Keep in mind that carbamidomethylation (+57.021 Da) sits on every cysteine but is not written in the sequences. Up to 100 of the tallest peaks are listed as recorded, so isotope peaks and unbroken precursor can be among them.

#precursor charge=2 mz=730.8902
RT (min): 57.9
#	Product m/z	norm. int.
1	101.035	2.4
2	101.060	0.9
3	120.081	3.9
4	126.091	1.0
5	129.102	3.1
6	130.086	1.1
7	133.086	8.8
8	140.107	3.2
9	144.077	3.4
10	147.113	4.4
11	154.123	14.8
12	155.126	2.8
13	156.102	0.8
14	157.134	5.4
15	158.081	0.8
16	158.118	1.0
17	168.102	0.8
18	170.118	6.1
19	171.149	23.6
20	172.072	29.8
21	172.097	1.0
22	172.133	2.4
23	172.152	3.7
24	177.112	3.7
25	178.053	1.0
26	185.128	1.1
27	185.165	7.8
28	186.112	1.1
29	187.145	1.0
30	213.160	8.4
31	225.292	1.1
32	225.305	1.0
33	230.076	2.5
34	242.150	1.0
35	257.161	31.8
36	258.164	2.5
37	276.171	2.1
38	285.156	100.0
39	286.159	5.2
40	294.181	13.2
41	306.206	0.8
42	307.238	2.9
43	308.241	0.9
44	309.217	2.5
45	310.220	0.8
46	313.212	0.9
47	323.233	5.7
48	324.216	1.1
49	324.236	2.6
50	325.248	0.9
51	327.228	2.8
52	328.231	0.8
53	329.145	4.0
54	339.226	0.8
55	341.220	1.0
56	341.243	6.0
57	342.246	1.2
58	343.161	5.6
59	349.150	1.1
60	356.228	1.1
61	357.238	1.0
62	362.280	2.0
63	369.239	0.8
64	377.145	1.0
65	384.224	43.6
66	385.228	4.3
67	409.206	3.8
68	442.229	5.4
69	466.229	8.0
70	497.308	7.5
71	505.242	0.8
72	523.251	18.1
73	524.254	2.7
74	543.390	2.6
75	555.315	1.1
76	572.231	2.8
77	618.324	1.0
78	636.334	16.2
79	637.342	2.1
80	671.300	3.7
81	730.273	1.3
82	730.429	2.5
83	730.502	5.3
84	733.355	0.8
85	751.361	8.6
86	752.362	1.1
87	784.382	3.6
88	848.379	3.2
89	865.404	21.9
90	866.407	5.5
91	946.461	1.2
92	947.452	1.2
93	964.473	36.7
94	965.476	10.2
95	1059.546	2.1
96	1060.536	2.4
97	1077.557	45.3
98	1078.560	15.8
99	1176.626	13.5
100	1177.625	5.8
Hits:
1) [+43.0058]-GALVIVNDLGGDFK (90%)
Chemical formula: C65H105N17O21 | Calculated monoisotopic mass: 1459.7671 Da | Bonds covered: 13 of 13 | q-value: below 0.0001 | Precursor neutral mass: 1459.766 Da
Peak identities: 101.035 b1, 120.081 F immonium, 129.102 y1-H2O, 130.086 y1-NH3, 144.077 a2, 147.113 y1, 157.134 int(AL-CO), 172.072 b2, 185.128 int(AL), 185.165 int(LV-CO), 213.160 int(LV), 230.076 int(ND), 257.161 a3, 258.164 a3 isotope, 276.171 y2-H2O, 285.156 b3, 286.159 b3 isotope, 294.181 y2, 329.145 int(VND), 343.161 int(NDL), 356.228 a4, 377.145 int(GGDF), 384.224 b4, 385.228 b4 isotope, 409.206 y3, 442.229 int(IVND), 466.229 y4, 497.308 b5, 505.242 y5-H2O, 523.251 y5, 524.254 y5 isotope, 618.324 y6-H2O, 636.334 y6, 637.342 y6 isotope, 733.355 y7-H2O, 751.361 y7, 752.362 y7 isotope, 848.379 y8-NH3, 865.404 y8, 866.407 y8 isotope, 946.461 y9-H2O, 947.452 y9-NH3, 964.473 y9, 965.476 y9 isotope, 1059.546 y10-H2O, 1060.536 y10-NH3, 1077.557 y10, 1078.560 y10 isotope, 1176.626 y11, 1177.625 y11 isotope

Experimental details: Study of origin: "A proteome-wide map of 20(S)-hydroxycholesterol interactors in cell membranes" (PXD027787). Sample source (organism): Mus musculus. Sample details: strain: NIH3T3; material: cell lysate; extract: biotinylated 20(S)-hydroxycholesterol probe pulldown. Protein digestion was performed with trypsin. The fragmentation method was HCD.